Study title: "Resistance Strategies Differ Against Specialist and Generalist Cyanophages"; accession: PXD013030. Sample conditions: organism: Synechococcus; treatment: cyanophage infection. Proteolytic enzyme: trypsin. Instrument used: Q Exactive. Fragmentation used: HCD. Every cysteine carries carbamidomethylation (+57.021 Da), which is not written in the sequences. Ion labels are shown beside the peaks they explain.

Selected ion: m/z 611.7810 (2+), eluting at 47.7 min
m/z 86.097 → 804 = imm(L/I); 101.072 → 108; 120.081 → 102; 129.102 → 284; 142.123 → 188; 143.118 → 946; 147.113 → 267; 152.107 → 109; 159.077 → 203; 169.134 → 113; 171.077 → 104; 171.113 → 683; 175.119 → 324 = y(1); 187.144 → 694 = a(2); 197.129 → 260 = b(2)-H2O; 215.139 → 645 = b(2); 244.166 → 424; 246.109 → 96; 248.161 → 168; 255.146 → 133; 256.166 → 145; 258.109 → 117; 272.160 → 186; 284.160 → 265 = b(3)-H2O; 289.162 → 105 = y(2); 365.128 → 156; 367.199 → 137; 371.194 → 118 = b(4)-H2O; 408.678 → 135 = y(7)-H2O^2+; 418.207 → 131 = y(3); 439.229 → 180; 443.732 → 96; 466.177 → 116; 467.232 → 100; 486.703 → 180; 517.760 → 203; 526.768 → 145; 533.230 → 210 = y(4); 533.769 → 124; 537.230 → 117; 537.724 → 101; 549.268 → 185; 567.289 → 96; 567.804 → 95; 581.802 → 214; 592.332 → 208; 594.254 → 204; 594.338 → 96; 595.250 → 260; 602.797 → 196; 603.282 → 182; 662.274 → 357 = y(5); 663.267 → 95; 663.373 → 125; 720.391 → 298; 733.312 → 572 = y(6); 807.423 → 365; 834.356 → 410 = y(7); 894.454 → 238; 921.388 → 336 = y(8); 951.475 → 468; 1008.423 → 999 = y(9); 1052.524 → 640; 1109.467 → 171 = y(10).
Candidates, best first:
#1 LTSSTAEDENR (confident)
Elemental formula: C47H79N15O23; Error: +0.1 ppm; Matched intensity: 40%; Cleavages seen: 10 of 10; Observed mass: 1221.547 Da; Order not shown by the fragments: none